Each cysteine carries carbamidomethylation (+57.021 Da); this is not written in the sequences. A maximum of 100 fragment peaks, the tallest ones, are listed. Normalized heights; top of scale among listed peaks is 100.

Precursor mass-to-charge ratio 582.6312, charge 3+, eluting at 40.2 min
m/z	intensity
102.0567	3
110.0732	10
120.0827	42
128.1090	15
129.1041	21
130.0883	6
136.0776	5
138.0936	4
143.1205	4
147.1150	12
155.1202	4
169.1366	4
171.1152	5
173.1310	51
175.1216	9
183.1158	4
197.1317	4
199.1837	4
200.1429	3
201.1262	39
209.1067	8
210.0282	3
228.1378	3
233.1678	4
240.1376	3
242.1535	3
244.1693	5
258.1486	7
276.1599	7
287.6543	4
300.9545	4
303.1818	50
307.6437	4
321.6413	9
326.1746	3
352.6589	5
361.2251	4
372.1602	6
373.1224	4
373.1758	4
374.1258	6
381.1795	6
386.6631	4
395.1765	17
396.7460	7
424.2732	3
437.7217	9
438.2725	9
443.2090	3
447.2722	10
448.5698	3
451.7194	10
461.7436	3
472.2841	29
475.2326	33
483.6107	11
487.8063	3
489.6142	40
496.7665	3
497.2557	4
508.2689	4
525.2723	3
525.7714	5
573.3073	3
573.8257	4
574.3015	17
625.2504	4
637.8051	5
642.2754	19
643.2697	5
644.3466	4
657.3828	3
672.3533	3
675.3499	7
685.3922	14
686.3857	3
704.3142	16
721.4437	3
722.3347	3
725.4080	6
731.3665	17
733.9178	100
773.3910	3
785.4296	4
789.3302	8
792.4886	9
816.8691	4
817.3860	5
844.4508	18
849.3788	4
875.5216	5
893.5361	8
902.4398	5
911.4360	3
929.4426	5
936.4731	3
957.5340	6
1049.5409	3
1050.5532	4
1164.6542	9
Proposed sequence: KDTCHFILSGDPVEK
Estimated confidence: high, 99%
Modified residues: only the fixed ones
Formula: C76H120N20O25S
Monoisotopic mass: 1744.8454 Da
Precursor mass error: +15.1 ppm
Matched intensity: 27%
Bonds covered: 7 of 14
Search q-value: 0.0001
Organism: Brochothrix thermosphacta
Observed mass: 1744.872 Da
What each peak is: imm. F (120.0827), y4 (472.2841), y1-18 (129.1041), b5 (642.2754), y8 (844.4508), b6(2+) (395.1765), y7 (731.3665), y1 (147.1150), b7(2+) (451.7194), imm. H (110.0732), b5(2+) (321.6413), y2-18 (258.1486), y2 (276.1599), y1-17 (130.0883), y9 (957.5340), b7 (902.4398), b11(2+) (637.8051), b6-17(2+) (386.6631), internal LSGD (373.1758), b5-17 (625.2504), internal PVE (326.1746), imm. E (102.0567), b7-17(2+) (443.2090)

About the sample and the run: The sample: material: bacterial cells; medium: meat simulation medium; time: exponential growth phase. The protein sample was treated with trypsin for digestion. Fragmentation by HCD; spectra measured on Q Exactive HF-X.